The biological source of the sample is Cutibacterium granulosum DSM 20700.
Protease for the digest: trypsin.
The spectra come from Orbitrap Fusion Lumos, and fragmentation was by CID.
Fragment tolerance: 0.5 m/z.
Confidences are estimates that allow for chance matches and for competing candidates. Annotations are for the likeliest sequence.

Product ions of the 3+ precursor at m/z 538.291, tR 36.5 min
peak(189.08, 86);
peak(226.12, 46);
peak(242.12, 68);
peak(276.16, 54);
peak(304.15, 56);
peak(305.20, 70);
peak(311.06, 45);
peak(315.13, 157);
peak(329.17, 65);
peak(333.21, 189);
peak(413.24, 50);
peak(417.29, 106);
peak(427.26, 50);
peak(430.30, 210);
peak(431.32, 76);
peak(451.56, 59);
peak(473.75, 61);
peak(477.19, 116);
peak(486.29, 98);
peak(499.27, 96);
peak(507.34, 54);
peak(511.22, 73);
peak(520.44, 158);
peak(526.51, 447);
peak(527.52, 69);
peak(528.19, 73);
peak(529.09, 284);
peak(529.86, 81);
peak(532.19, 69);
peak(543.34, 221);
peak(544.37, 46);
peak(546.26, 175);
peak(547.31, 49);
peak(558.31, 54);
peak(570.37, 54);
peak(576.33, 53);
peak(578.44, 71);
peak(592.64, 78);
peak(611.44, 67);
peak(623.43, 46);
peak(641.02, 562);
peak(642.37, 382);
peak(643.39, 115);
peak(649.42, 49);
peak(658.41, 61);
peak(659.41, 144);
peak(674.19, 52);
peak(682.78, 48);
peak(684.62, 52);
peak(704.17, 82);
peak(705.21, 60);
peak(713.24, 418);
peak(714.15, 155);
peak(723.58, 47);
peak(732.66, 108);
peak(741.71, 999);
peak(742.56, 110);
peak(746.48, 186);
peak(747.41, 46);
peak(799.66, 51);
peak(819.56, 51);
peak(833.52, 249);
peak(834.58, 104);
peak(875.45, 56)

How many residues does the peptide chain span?
The peptide is 16 residues long.

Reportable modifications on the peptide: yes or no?
No.

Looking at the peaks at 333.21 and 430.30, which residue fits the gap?
gap=97.09; residue=proline (P); residue mass=97.05

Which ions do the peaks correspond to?
b2: 189.08
b4-H2O or y2-H2O: 315.13
y2: 333.21
y3: 430.30
y3 isotope: 431.32
b11++: 486.29
y4: 543.34
y4 isotope: 544.37
b6: 558.31
y12++ or b14++: 641.02
y5: 642.37
y5 isotope: 643.39
y14++: 713.24
y15-H2O++: 732.66
y15++: 741.71

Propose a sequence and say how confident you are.
#1 MGGSPKPGSTAVLPWK [0.99]

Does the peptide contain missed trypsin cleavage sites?
Count: 0.

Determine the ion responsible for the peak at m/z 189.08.
Peak m/z 189.08 -> b2: the first 2 residues (MG), charge 1+.